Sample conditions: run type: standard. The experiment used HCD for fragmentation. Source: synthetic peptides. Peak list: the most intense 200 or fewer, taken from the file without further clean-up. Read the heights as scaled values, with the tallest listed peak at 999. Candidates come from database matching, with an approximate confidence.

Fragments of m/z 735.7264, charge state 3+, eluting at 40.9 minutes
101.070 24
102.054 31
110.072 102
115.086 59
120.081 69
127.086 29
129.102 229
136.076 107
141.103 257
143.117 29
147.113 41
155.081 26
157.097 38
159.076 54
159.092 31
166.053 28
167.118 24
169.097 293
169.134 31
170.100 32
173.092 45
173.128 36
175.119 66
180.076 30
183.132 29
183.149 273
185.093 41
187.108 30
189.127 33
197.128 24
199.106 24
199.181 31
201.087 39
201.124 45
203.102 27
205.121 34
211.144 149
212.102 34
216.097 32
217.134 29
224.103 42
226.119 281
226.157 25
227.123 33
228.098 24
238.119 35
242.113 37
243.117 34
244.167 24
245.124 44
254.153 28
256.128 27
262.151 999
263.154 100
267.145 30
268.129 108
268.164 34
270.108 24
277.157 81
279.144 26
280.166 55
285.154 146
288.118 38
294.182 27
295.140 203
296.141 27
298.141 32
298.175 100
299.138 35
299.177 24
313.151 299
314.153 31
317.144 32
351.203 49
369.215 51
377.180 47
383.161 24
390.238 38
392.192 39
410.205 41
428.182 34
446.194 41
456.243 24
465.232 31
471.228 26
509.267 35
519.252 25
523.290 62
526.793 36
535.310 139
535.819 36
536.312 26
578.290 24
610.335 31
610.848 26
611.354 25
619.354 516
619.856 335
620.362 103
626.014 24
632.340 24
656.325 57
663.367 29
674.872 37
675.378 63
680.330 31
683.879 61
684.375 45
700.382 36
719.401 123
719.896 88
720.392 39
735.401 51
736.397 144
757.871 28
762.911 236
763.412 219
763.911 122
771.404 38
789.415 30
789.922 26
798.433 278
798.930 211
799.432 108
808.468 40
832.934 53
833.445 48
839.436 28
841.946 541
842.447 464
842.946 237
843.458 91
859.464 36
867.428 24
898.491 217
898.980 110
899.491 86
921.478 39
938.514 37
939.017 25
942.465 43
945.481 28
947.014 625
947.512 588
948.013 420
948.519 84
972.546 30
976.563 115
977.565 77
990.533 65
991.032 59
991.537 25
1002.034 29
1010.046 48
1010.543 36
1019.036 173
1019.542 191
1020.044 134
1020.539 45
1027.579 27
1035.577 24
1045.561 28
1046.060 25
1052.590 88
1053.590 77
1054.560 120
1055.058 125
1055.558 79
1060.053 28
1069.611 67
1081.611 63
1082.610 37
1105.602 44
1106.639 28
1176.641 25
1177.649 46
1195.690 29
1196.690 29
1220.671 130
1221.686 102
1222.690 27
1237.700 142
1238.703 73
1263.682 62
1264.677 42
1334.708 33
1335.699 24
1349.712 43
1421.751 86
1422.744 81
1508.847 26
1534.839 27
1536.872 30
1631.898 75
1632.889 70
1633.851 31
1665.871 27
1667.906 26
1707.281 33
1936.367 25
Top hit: PAGSPLSASAEPAPLAAAIRDSR
Confidence: near certain, 99%
Elemental formula: C94H157N29O32; Matched intensity: 72%
Marked peaks: y1 (175.119), y2 (262.151), y3 (377.180), y4²⁺ (267.145), y10 (1069.611), y10²⁺ (535.310), y12 (1237.700), y12²⁺ (619.354), y13²⁺ (683.879), y14²⁺ (719.401), y15²⁺ (762.911), y16²⁺ (798.433), y17²⁺ (841.946), y18²⁺ (898.491), y19²⁺ (947.014), y20²⁺ (990.533), y21²⁺ (1019.036), y22²⁺ (1054.560), b2 (169.097), b3 (226.119), b4 (313.151), b5 (410.205), b6 (523.290), b10 (839.436), y2-NH3 (245.124), y6-NH3 (700.382), y7-NH3 (771.404), y10-NH3 (1052.590), y10-NH3²⁺ (526.793), y12-NH3 (1220.671), y12-NH3²⁺ (610.848), y13-NH3 (1349.712), y13-H2O²⁺ (674.872), y17-NH3 (1665.871), y17-H2O²⁺ (832.934), y21-H2O²⁺ (1010.046), y22-H2O²⁺ (1045.561), b4-H2O (295.140), b5-H2O (392.192), a2 (141.103), a4 (285.154), internal-SP-CO (157.097), internal-SA (159.076), internal-AE-CO (173.092), internal-LS-CO (173.128), internal-PL-CO (183.149), internal-SP (185.093), internal-AE (201.087), internal-LS (201.124), internal-PL (211.144), internal-AGS (216.097), internal-GSP-H2O (224.103), internal-GSP (242.113), internal-SAE-H2O (270.108), internal-SPL-H2O (280.166), internal-SAE (288.118), internal-AEP (298.141), internal-SPL (298.175), internal-SASA (317.144), internal-PLSA (369.215), internal-PLSAS (456.243), immonium E (102.054), b2 M+1 (170.100), b3 M+1 (227.123), y2 M+1 (263.154), b4-H2O M+1 (296.141), internal-SPL M+1 (299.177), b4 M+1 (314.153), y12-NH3²⁺ M+1 (611.354), y12²⁺ M+1 (619.856), y12²⁺ M+2 (620.362), y13²⁺ M+1 (684.375), y14²⁺ M+1 (719.896), y14²⁺ M+2 (720.392), y15²⁺ M+1 (763.412), y15²⁺ M+2 (763.911), y16²⁺ M+1 (798.930), y16²⁺ M+2 (799.432), y17²⁺ M+1 (842.447), y17²⁺ M+2 (842.946), y19²⁺ M+1 (947.512), y19²⁺ M+2 (948.013), y19²⁺ M+3 (948.519), y20²⁺ M+1 (991.032), y20²⁺ M+2 (991.537), y21-H2O²⁺ M+1 (1010.543), y21²⁺ M+1 (1019.542), y21²⁺ M+2 (1020.044), y21²⁺ M+3 (1020.539), y22-H2O²⁺ M+1 (1046.060), y10-NH3 M+1 (1053.590), y22²⁺ M+1 (1055.058), y22²⁺ M+2 (1055.558), y12 M+1 (1238.703)